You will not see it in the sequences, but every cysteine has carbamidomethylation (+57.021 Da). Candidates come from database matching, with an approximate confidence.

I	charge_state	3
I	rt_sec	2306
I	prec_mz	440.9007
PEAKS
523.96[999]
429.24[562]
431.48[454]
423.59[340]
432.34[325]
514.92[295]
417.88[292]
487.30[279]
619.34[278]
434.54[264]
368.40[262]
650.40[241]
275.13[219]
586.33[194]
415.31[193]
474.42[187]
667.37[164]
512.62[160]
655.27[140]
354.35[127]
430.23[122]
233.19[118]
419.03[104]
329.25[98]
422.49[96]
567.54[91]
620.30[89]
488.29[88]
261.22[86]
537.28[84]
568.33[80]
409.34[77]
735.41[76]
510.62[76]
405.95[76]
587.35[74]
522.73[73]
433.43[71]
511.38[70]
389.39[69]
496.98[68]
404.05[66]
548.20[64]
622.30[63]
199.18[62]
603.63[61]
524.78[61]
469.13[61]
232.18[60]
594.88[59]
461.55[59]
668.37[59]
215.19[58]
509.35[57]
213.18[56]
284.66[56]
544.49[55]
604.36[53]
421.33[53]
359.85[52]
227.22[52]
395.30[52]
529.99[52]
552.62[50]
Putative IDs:
  NCPHIIVGTPGR | 99%
Molecular formula: C56H93N19O16S
Calculated mass: 1319.6768 Da
Precursor mass error: +2.6 ppm
Explained intensity: 33%
Bond coverage: 8 of 11
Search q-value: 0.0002
Precursor neutral mass: 1319.680 Da
Marked peaks: 523.96: y10++ | 417.88: b7++ | 487.30: y5 | 368.40: b6++ | 275.13: b2 | 586.33: y6 | 430.23: y4 | 329.25: y3 | 488.29: y5 iso1 | 735.41: b6 | 587.35: y6 iso1 | 496.98: b9++ | 622.30: b5 | 232.18: y2 | 215.19: y2-NH3 | 509.35: b4

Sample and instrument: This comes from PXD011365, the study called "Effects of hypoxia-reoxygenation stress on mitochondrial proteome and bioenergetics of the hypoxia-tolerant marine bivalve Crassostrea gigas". This one is from Magallana gigas. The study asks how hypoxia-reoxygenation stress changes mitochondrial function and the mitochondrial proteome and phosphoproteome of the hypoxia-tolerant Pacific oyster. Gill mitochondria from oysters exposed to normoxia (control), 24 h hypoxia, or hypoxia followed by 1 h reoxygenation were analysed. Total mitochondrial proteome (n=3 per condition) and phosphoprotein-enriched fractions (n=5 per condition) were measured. Recorded for this sample: material: gill mitochondria; extract: phosphoprotein-enriched mitochondrial proteins. Proteolysis was carried out with trypsin. The spectra were recorded with CID fragmentation. The fragment scans are low resolution (about ±0.5 m/z).